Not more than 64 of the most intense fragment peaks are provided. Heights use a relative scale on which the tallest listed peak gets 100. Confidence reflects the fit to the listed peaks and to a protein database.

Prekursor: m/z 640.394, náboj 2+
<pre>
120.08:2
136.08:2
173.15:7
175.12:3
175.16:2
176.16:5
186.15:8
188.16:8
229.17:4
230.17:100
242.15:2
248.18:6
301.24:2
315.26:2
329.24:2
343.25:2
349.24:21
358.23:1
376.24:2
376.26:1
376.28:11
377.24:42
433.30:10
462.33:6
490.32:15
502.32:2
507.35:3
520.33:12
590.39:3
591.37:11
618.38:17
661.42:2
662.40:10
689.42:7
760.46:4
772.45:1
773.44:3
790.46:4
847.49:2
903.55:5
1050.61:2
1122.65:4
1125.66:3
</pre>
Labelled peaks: 376.28 y1 +K(tmt); 433.30 y2 +G; 520.33 y3 +S; 591.37 y4 +A; 662.40 y5 +A; 790.46 y6 +Q; 903.55 y7 +I; 377.24 b1 +(tmt)-F; 490.32 b2 +I; 618.38 b3 +Q; 689.42 b4 +A; 760.46 b5 +A; 847.49 b6 +S; 502.32 y3-H2O; 772.45 y6-H2O; 773.44 y6-NH3; 349.24 a1; 462.33 a2; 590.39 a3; 661.42 a4; 242.15 int(IQ); 120.08 imm F; 230.17 intact tag
Interpretation: (tmt)-FIQAASGK(tmt)
Reliability: almost certain, 99%
Mods: a TMT 6/10/11-plex tag on the N-terminus and a TMT 6/10/11-plex tag on K8; Chemical formula: C53[13C]8H100N12[15N]2O15; Calculated mass: 1278.7702 Da; Termini: one end was not made by the enzyme

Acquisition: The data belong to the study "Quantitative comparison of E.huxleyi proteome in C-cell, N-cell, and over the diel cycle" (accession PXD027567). Material from Emiliania huxleyi was analysed. Peptides were generated by digestion with trypsin. Mass spectrometer: Q Exactive HF. Fragmentation method: HCD.